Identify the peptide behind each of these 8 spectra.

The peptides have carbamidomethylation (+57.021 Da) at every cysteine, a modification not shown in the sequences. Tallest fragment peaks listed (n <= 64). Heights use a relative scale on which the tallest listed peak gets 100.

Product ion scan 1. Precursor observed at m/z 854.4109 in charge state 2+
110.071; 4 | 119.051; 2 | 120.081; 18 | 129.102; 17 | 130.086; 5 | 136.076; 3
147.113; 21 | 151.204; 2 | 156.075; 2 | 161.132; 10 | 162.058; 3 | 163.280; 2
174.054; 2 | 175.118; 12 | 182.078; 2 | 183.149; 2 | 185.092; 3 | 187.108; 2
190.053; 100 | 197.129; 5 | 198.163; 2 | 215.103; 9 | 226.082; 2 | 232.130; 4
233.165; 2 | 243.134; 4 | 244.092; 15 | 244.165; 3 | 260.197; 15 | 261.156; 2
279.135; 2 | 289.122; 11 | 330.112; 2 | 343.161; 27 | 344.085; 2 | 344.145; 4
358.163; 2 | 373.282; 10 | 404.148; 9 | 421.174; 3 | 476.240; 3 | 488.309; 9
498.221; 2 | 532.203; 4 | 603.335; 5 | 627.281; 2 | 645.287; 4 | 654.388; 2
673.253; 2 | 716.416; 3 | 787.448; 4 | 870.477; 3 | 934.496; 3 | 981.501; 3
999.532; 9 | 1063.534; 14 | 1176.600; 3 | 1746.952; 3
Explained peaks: {"147.113": "y1", "260.197": "y2", "373.282": "y3", "488.309": "y4", "603.335": "y5", "716.416": "y6", "787.448": "y7", "934.496": "y8", "1063.534": "y9", "1176.600": "y10", "190.053": "b1", "289.122": "b2", "404.148": "b3", "532.203": "b4", "645.287": "b5", "129.102": "y1-H2O", "130.086": "y1-NH3", "999.532": "y9-CH4SO", "627.281": "b5-H2O", "162.058": "a1", "187.108": "int VD-CO", "215.103": "int VD", "243.134": "int IE", "244.092": "int DQ", "343.161": "int VDQ", "344.145": "int LDD"}
Putative IDs:
#1 [Acetyl]-M[Oxidation]VDQIEM[Oxidation]ALDDIIK [very strong, 99%]
Molecular formula: C72H122N16O27S2; Error: -2.0 ppm; Backbone bonds with an ion: 13 of 13

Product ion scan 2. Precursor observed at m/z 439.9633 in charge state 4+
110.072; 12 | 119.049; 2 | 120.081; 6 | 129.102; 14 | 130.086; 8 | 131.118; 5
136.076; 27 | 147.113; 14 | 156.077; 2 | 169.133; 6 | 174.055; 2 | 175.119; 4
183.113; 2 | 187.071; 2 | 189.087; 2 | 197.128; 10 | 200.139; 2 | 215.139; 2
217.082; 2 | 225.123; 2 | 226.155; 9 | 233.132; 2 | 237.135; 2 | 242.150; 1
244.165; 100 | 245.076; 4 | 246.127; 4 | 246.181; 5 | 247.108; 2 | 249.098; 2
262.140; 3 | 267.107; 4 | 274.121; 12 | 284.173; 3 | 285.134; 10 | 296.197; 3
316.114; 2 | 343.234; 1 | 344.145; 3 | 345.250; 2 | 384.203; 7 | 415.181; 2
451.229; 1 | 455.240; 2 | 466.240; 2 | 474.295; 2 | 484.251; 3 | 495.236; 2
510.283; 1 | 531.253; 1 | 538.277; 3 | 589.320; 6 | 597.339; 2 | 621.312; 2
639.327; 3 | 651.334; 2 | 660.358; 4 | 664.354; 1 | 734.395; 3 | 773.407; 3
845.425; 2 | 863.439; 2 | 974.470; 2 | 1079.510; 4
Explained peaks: {"147.113": "y1", "284.173": "y2", "484.251": "y4", "597.339": "y5", "734.395": "y6", "863.439": "y7", "1079.510": "y9", "274.121": "b2", "129.102": "y1-H2O", "130.086": "y1-NH3", "466.240": "y4-H2O", "845.425": "y7-H2O", "974.470": "y8-H2O", "531.253": "y9-H2O^2", "246.127": "a2", "451.229": "int EHLA", "110.072": "imm. H", "136.076": "imm. Y"}
Putative IDs:
#1 LCLQYSEEHLAEHK [very strong, 99%]
Molecular formula: C76H117N21O25S; Error: -0.5 ppm; Backbone bonds with an ion: 8 of 13

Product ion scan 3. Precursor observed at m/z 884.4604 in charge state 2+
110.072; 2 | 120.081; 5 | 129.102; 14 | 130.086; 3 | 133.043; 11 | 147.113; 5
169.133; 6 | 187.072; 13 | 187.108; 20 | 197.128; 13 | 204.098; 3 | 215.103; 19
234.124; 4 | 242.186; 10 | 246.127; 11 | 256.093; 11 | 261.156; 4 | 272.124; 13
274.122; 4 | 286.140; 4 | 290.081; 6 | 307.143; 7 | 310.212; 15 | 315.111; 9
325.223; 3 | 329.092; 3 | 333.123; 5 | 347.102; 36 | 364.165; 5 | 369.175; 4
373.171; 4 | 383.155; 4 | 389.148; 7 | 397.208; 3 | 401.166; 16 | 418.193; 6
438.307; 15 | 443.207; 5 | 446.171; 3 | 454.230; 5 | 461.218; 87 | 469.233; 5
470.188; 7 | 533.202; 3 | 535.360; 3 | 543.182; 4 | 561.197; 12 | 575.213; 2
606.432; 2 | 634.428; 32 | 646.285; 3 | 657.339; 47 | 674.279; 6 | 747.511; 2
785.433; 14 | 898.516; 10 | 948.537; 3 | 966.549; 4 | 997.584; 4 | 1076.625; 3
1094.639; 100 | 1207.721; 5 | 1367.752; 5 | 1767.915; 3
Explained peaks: {"147.113": "y1", "307.143": "y2", "364.165": "y3", "461.218": "y4", "657.339": "y6", "785.433": "y7", "898.516": "y8", "997.584": "y9", "1094.639": "y10", "1207.721": "y11", "1367.752": "y12", "215.103": "b2", "272.124": "b3", "401.166": "b4", "561.197": "b5", "674.279": "b6", "129.102": "y1-H2O", "130.086": "y1-NH3", "443.207": "y4-H2O", "383.155": "b4-H2O", "543.182": "b5-H2O", "187.108": "a2", "373.171": "a4", "533.202": "a5", "646.285": "a6", "1767.915": "prec", "169.133": "int PV-CO", "187.072": "int GE", "197.128": "int PV", "242.186": "int LK", "246.127": "int CI-CO", "274.122": "int CI", "286.140": "int VGE", "290.081": "int EC", "310.212": "int IPV", "315.111": "int PGC", "325.223": "int KPV", "329.092": "int GEC-H2O", "347.102": "int GEC", "438.307": "int PVLK", "446.171": "int VGEC", "535.360": "int PVLKP", "634.428": "int PVLKPV", "133.043": "imm. C(cam)"}
Putative IDs:
#1 DVGECIPVLKPVPGCK [very strong, 99%]
Molecular formula: C77H130N20O23S2; Error: +0.2 ppm; Backbone bonds with an ion: 13 of 15; Organism: Spodoptera frugiperda

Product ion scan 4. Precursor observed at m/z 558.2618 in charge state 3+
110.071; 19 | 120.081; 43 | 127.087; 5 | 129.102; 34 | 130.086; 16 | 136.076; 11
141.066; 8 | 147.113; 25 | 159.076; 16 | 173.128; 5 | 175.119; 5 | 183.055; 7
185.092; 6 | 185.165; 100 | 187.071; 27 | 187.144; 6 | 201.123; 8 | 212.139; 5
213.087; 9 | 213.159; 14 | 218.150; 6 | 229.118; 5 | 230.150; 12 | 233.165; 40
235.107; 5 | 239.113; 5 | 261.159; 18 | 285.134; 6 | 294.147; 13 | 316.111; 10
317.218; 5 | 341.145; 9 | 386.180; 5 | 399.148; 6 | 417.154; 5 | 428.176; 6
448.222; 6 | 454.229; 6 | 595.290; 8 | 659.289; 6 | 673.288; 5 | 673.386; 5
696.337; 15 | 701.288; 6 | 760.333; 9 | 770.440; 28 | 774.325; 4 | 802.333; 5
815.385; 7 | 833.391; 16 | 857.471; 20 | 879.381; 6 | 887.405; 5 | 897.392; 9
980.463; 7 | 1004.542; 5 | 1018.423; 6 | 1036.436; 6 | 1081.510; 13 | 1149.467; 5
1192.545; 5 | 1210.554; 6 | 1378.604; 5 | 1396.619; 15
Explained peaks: {"147.113": "y1", "294.147": "y2", "659.289": "y5", "760.333": "y6", "897.392": "y7", "213.159": "b2", "129.102": "y1-H2O", "130.086": "y1-NH3", "230.150": "y2-CH4SO", "595.290": "y5-CH4SO", "696.337": "y6-CH4SO", "833.391": "y7-CH4SO", "879.381": "y7-H2O", "980.463": "y8-CH4SO", "1081.510": "y9-CH4SO", "1210.554": "y10-CH4SO", "1396.619": "y12-CH4SO", "448.222": "b8-H2O^2", "185.165": "a2", "316.111": "int GEE", "386.180": "int TFH", "110.071": "imm. H", "120.081": "imm. F"}
Putative IDs:
#1 VIGEETFHTFSMM[Oxidation]K [strong, 85%]
Molecular formula: C74H113N17O23S2; Error: -0.1 ppm; Backbone bonds with an ion: 6 of 13

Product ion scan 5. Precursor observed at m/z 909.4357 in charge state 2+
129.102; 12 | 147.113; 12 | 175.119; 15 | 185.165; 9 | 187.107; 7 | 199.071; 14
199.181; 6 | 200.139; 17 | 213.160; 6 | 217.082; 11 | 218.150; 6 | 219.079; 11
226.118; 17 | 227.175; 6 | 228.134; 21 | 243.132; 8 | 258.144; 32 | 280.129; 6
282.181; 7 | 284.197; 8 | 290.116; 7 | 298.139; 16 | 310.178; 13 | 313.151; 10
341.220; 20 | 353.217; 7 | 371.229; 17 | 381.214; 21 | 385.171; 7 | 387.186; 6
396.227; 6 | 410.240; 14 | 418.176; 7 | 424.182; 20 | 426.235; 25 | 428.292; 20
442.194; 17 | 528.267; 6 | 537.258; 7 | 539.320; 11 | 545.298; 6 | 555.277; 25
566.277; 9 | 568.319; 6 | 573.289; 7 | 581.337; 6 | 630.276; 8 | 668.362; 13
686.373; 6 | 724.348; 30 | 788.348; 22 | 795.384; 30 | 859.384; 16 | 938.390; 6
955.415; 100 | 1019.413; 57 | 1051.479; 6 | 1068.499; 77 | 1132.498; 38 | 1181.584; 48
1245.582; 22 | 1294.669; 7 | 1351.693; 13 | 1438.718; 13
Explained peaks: {"175.119": "y1", "630.276": "y6", "788.348": "y8", "859.384": "y9", "1019.413": "y10", "1132.498": "y11", "1245.582": "y12", "217.082": "b2", "573.289": "b6", "686.373": "b7", "566.277": "y6-CH4SO", "724.348": "y8-CH4SO", "795.384": "y9-CH4SO", "955.415": "y10-CH4SO", "1068.499": "y11-CH4SO", "1181.584": "y12-CH4SO", "1294.669": "y13-CH4SO", "1351.693": "y14-CH4SO", "1438.718": "y15-CH4SO", "199.071": "b2-H2O", "298.139": "b3-H2O", "385.171": "b4-H2O", "442.194": "b5-H2O", "555.277": "b6-H2O", "668.362": "b7-H2O", "258.144": "int SGL", "284.197": "int GLL", "371.229": "int SGLL"}
Putative IDs:
#1 ESVSGLLICAGTGGGHM[Oxidation]R [strong, 90%]
Molecular formula: C73H124N24O26S2; Error: +0.5 ppm; Backbone bonds with an ion: 8 of 17

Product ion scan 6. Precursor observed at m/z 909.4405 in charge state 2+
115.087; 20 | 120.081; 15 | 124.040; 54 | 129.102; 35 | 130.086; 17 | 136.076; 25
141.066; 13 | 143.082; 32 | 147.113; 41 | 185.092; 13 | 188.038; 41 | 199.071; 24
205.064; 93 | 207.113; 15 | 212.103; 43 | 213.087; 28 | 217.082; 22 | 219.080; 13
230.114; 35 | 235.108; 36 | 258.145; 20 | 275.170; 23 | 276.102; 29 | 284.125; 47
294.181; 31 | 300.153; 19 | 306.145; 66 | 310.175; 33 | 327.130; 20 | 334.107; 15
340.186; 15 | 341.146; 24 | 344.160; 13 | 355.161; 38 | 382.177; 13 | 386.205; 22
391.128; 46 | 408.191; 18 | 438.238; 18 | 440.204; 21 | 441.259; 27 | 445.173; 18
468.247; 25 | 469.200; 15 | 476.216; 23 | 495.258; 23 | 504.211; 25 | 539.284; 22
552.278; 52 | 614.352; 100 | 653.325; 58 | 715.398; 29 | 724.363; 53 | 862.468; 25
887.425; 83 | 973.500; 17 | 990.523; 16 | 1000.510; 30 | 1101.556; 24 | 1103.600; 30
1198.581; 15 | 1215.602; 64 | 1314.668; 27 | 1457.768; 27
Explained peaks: {"147.113": "y1", "310.175": "y2", "438.238": "y4", "495.258": "y5", "552.278": "y6", "653.325": "y7", "724.363": "y8", "887.425": "y9", "1000.510": "y10", "1101.556": "y11", "1215.602": "y12", "1314.668": "y13", "205.064": "b2", "276.102": "b3", "391.128": "b4", "504.211": "b5", "129.102": "y1-H2O", "130.086": "y1-NH3", "1198.581": "y12-NH3", "141.066": "b2-CH4SO", "212.103": "b3-CH4SO", "327.130": "b4-CH4SO", "539.284": "b6-CH4SO", "476.216": "a5", "230.114": "int ATG", "300.153": "int ADL", "334.107": "int M[Oxidation]AD", "136.076": "imm. Y"}
Putative IDs:
#1 GM[Oxidation]ADLVNTIYATGGGAYK [very strong, 99%]
Molecular formula: C79H124N20O27S; Error: -0.1 ppm; Backbone bonds with an ion: 15 of 17

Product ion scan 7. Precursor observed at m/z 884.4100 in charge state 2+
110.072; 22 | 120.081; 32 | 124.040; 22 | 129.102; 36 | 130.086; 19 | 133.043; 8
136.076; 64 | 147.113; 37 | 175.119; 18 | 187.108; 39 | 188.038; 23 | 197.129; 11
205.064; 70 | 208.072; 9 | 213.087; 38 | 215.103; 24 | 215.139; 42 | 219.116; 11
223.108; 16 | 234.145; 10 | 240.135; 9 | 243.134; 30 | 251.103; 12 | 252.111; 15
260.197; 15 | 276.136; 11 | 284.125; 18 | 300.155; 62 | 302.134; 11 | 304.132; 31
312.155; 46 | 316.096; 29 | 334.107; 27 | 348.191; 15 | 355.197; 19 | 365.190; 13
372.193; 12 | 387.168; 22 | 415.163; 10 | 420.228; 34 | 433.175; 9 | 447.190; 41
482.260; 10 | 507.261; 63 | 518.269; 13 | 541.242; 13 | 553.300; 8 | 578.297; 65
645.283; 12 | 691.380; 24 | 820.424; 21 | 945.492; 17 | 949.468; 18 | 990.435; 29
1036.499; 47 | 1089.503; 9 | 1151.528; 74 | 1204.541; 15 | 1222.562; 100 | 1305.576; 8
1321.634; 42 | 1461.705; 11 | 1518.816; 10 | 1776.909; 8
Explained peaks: {"147.113": "y1", "260.197": "y2", "420.228": "y3", "507.261": "y4", "578.297": "y5", "691.380": "y6", "820.424": "y7", "949.468": "y8", "1036.499": "y9", "1151.528": "y10", "1222.562": "y11", "1321.634": "y12", "243.134": "b2", "300.155": "b3", "447.190": "b4", "129.102": "y1-H2O", "130.086": "y1-NH3", "482.260": "b5-CH4SO", "553.300": "b6-CH4SO", "215.139": "a2", "205.064": "int GM[Oxidation]", "304.132": "int GM[Oxidation]V", "316.096": "int EGM[Oxidation]-H2O", "334.107": "int EGM[Oxidation]", "433.175": "int EGM[Oxidation]V", "133.043": "imm. C(cam)"}
Putative IDs:
#1 LEGM[Oxidation]VADSEEIASCLK [very strong, 99%]
Molecular formula: C72H122N18O29S2; Error: -0.7 ppm; Backbone bonds with an ion: 14 of 15

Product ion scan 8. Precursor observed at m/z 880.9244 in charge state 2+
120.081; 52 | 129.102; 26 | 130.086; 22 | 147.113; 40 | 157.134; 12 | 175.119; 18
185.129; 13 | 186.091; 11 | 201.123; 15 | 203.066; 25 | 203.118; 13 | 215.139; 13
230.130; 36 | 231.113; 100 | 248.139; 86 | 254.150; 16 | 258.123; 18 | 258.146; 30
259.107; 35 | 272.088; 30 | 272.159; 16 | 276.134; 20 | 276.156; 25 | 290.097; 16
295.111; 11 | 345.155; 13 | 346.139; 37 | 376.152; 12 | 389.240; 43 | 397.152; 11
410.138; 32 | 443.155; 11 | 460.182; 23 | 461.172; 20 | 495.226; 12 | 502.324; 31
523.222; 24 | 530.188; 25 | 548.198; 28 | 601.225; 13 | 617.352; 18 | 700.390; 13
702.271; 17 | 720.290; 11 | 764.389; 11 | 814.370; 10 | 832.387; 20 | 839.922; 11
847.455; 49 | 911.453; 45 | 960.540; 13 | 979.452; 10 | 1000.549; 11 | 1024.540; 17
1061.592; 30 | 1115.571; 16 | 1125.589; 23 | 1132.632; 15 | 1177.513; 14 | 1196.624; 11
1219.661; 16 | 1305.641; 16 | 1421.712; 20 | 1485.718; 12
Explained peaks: {"147.113": "y1", "276.156": "y2", "389.240": "y3", "502.324": "y4", "617.352": "y5", "764.389": "y6", "911.453": "y7", "1024.540": "y8", "1125.589": "y9", "1196.624": "y10", "276.134": "b2", "129.102": "y1-H2O", "130.086": "y1-NH3", "258.146": "y2-H2O", "700.390": "y6-CH4SO", "847.455": "y7-CH4SO", "960.540": "y8-CH4SO", "1061.592": "y9-CH4SO", "1132.632": "y10-CH4SO", "1219.661": "y11-CH4SO", "1421.712": "y13-CH4SO", "258.123": "b2-H2O", "259.107": "b2-NH3", "345.155": "b3-H2O", "346.139": "b3-NH3", "460.182": "b4-H2O", "461.172": "b4-NH3", "548.198": "b5-NH3", "720.290": "b7-NH3", "832.387": "b8-H2O", "979.452": "b9-H2O", "248.139": "a2", "203.066": "int SD", "215.139": "int TI", "272.088": "int SDS-H2O", "290.097": "int SDS", "295.111": "int FM[Oxidation]", "376.152": "int M[Oxidation]DI", "410.138": "int FM[Oxidation]D", "523.222": "int IFM[Oxidation]D", "120.081": "imm. F"}
Putative IDs:
#1 QFSDSATIFM[Oxidation]DILEK [very strong, 99%]
Molecular formula: C78H121N17O27S; Error: +0.2 ppm; Backbone bonds with an ion: 11 of 14

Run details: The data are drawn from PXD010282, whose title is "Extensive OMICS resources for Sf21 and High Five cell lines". Species listed for the study: Spodoptera frugiperda and Trichoplusia ni. The peptides come from proteins digested with trypsin. Fragment m/z values are singly charged equivalents where a charge could be assigned, and as recorded otherwise.